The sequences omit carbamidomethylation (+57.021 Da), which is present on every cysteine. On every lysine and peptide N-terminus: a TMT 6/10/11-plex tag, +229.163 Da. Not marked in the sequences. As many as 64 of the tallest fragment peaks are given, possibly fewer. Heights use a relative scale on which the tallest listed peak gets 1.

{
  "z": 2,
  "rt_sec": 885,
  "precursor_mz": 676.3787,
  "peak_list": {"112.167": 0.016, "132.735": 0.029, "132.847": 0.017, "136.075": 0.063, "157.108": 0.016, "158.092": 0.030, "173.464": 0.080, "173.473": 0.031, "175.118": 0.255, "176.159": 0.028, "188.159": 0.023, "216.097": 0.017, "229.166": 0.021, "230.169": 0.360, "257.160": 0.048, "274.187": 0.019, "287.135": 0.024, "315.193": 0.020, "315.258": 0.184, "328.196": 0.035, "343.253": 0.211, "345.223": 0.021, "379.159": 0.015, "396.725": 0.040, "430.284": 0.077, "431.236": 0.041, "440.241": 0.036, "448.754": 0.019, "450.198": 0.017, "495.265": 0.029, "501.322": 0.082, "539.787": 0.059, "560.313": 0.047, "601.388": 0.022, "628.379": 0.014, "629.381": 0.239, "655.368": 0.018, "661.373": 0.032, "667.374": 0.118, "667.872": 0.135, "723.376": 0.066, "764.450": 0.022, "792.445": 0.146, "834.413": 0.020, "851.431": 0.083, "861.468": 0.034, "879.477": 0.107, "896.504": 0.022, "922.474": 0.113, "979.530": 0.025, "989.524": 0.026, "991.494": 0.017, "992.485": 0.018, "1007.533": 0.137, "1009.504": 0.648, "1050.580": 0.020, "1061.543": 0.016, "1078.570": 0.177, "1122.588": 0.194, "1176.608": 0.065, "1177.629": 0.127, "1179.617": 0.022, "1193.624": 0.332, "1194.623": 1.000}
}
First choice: ISAQYSQAVR, probability 99%
Modified residues: only the fixed ones | Chemical formula: C56[13C]4H99N16[15N]O18 | Calculated monoisotopic mass: 1350.7459 Da | Backbone bonds with an ion: 9 of 9 | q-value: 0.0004 | Source protein: SGNH hydrolase-type esterase domain-containing protein (CTHT_0024070, G0S548) | Location: 152-161 | Precursor neutral mass: 1350.743 Da | Order taken from the database: none
What each peak is: 136.075 [immonium Y] | 157.108 [y1-H2O] | 158.092 [y1-NH3] | 175.118 [y1] | 216.097 [int SQ] | 230.169 [intact tag] | 257.160 [y2-NH3] | 274.187 [y2] | 287.135 [int SAQ] | 315.258 [a1] | 328.196 [y3-NH3] | 343.253 [b1] | 345.223 [y3] | 379.159 [int QYS] | 430.284 [b2] | 450.198 [int SAQY] | 501.322 [b3] | 560.313 [y5] | 601.388 [a4] | 629.381 [b4] | 667.374 [precursor-H2O^2] | 667.872 [precursor-H2O^2 M+1] | 723.376 [y6] | 764.450 [a5] | 792.445 [b5] | 834.413 [y7-NH3] | 851.431 [y7] | 861.468 [b6-H2O] | 879.477 [b6] | 922.474 [y8] | 989.524 [b7-H2O] | 991.494 [y9-H2O] | 992.485 [y9-NH3] | 1007.533 [b7] | 1009.504 [y9] | 1050.580 [a8] | 1061.543 [b8-NH3] | 1078.570 [b8] | 1177.629 [b9]

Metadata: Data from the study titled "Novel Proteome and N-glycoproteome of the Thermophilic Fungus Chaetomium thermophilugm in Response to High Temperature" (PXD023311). Sample source (organism): Thermochaetoides thermophila. Sample conditions: strain: CGMCC 3.17990; material: mycelium; medium: CCM medium; time: 3 days growth; temperature: 30, 50 and 55 °C mixed in one TMT set; fraction: 2. Proteins were cut into peptides with trypsin. The peptide ions were fragmented by HCD; the mass spectrometer was Q Exactive Plus.